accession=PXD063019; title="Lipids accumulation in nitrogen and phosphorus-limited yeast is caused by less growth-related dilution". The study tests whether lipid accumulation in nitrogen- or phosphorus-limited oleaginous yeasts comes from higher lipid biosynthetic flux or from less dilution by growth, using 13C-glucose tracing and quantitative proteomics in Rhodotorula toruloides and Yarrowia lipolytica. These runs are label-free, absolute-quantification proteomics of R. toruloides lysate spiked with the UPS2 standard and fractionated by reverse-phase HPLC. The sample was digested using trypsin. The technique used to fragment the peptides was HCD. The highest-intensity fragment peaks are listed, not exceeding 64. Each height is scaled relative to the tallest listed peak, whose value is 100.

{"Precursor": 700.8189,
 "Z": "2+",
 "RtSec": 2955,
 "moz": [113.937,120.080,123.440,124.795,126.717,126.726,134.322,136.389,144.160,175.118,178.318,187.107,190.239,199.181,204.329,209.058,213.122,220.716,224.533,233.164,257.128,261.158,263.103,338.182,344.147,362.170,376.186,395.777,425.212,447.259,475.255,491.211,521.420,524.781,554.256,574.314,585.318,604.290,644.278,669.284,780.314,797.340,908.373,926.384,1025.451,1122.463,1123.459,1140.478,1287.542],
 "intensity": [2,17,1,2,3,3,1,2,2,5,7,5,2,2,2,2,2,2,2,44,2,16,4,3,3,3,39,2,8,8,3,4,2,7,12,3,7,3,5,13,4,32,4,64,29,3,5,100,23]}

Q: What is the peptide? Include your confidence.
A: IFDVEQDESYR 99%

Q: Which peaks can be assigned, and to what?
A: 175.12 = y1 | 338.18 = y2 | 425.21 = y3 | 554.26 = y4 | 669.28 = y5 | 797.34 = y6 | 926.38 = y7 | 1025.45 = y8 | 1140.48 = y9 | 1287.54 = y10 | 644.28 = y10^2+ | 261.16 = b2 | 376.19 = b3 | 475.26 = b4 | 604.29 = b5 | 780.31 = y6-NH3 | 908.37 = y7-H2O | 1122.46 = y9-H2O | 1123.46 = y9-NH3 | 233.16 = a2 | 447.26 = a4 | 263.10 = internal-FD | 344.15 = internal-DVE | 362.17 = internal-FDV | 491.21 = internal-FDVE | 120.08 = imm F

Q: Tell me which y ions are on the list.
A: y1, y2, y3, y4, y5, y6, y7, y8, y9 and y10.

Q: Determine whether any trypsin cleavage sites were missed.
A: Count: 0.